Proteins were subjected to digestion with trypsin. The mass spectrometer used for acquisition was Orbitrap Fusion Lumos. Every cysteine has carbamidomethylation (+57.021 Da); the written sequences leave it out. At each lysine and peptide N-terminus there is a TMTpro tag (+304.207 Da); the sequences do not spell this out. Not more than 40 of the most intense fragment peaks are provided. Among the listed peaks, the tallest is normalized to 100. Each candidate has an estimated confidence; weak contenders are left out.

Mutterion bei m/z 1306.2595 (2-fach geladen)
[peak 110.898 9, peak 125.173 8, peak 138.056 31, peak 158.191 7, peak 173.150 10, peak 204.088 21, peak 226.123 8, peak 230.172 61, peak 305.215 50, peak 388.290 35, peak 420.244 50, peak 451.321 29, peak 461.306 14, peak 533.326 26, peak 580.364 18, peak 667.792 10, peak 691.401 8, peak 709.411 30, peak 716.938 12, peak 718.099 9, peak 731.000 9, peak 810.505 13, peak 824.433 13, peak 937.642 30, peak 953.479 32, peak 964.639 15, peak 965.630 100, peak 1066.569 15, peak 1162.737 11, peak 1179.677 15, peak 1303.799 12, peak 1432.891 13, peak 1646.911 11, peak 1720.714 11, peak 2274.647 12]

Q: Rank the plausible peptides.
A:
1) DIKPQLELIEDEEK (confidence 0.99)

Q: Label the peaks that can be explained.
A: whole tag (305.215) | b_1 (420.244) | y_1 (451.321) | b_2 (533.326) | y_2 (580.364) | y_3-H2O (691.401) | y_3 (709.411) | b_7++ (716.938) | y_4 (824.433) | a_3 (937.642) | y_5 (953.479) | b_3 (965.630) | y_6 (1066.569)

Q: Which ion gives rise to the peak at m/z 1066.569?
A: For m/z 1066.569, the assignment is y_6: the last 6 residues (IEDEEK), charge 1+.

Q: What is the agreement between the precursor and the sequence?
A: The theoretical m/z is 1306.2542, which gives an error of +4.1 ppm.